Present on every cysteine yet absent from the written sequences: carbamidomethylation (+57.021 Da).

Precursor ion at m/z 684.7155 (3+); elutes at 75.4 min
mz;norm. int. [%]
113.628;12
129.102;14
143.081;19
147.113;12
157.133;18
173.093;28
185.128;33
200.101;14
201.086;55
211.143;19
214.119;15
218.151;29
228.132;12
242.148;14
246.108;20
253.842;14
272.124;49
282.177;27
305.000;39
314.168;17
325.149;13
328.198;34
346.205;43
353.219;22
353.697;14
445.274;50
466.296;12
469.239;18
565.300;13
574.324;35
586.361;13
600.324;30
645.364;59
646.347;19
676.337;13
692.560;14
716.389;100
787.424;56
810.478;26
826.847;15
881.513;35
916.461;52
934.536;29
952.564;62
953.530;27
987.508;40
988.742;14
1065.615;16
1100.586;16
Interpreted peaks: {"147.113": "y1 +K", "218.151": "y2 +A", "346.205": "y3 +Q", "445.274": "y4 +V", "574.324": "y5 +E", "645.364": "y6 +A", "716.389": "y7 +A", "787.424": "y8 +A", "916.461": "y9 +E", "987.508": "y10 +A", "1100.586": "y11 +L", "246.108": "b3 +TGS", "600.324": "b6 +LQL", "810.478": "b8 +PL", "881.513": "b9 +A", "952.564": "b10 +A", "1065.615": "b11 +L", "129.102": "y1-H2O", "328.198": "y3-H2O", "469.239": "b5-H2O", "934.536": "b10-H2O", "143.081": "AA internal", "157.133": "LA-CO internal", "173.093": "AE-CO internal", "185.128": "LA internal", "200.101": "QA internal", "201.086": "AE internal", "211.143": "LP internal", "214.119": "AAA internal", "228.132": "VQ internal", "242.148": "LQ internal", "272.124": "AEA internal", "314.168": "LAE internal", "353.219": "PLAA internal"}
Candidate: TGSLQLPLAALAEAAAEVQAK
Estimated confidence: near certain
PTMs: none
Share of listed intensity explained: 81%
Bond coverage: 15 of 20
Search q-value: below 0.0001
Residues the ladder does not order: T1-S3, L4-L6, P7-L8

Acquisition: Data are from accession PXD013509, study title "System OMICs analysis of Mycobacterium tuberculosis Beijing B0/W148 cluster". Sample organism: Mycobacterium tuberculosis. The sample: material: cells; medium: Middlebrook 7H9 with OADC; extract: whole-cell lysate, in-gel trypsin digest. Digested with trypsin. MS instrument: Q Exactive.